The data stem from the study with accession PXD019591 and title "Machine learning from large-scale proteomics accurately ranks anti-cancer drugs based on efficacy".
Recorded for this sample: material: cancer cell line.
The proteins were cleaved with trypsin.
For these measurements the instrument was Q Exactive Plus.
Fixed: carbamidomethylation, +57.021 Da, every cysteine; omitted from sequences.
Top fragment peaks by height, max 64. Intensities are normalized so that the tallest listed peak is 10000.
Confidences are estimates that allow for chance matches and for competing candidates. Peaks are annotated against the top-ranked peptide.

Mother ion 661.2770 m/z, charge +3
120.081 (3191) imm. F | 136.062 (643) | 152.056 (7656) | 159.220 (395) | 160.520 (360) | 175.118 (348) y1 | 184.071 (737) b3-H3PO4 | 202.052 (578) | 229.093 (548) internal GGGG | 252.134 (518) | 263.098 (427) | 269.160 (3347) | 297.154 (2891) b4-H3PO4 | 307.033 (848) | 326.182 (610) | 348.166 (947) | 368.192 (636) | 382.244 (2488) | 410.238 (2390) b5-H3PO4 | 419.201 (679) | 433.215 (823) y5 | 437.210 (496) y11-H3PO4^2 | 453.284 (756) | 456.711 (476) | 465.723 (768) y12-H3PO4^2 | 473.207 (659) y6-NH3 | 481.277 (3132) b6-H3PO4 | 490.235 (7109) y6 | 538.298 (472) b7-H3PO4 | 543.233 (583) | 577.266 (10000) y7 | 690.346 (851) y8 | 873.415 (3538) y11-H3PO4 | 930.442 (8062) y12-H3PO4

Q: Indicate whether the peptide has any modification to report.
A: Yes, report phosphorylation on S3 and phosphorylation on S15.

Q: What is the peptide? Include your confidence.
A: GGS(ph)LLAGGGGFGGGS(ph)LSGGGGSR 99%

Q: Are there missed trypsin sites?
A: It has none.